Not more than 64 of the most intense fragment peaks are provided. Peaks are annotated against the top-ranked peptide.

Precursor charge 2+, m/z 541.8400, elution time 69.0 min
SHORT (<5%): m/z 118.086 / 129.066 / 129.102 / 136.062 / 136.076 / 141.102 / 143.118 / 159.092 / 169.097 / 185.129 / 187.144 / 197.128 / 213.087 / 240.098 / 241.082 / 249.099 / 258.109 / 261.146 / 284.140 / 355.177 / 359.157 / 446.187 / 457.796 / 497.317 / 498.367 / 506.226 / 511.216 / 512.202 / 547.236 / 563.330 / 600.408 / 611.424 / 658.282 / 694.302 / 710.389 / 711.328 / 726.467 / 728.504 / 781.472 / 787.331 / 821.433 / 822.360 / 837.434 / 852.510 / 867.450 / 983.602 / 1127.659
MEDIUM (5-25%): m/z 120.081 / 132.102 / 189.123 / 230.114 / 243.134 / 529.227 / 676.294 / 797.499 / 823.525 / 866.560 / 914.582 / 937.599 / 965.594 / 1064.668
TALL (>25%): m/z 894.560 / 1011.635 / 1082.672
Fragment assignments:
- 118.09: y1
- 189.12: y2
- 600.41: y6
- 728.50: y7
- 914.58: y8
- 457.80: y8++
- 1011.64: y9
- 169.10: b2
- 355.18: b3
- 781.47: b7
- 894.56: b8
- 965.59: b9
- 141.10: a2
- 866.56: a8
- 937.60: a9
- 1082.67: p
- 159.09: imm W
Ranked matches:
* APWKKGLIAV: firm, 99%
Elemental formula: C53H87N13O11
Source protein: Platelet endothelial cell adhesion molecule (PECAM1, P16284)
Neutral mass: 1081.665 Da

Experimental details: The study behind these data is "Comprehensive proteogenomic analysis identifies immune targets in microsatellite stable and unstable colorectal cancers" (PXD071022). The specimen is from Homo sapiens. Sample conditions: material: primary tumor tissue (colon); clinical group: colorectal adenocarcinoma; extract: HLA class I peptides (W6/32 immunoprecipitation). No protease was added before measurement. Mass spectrometer used: Orbitrap Ascend.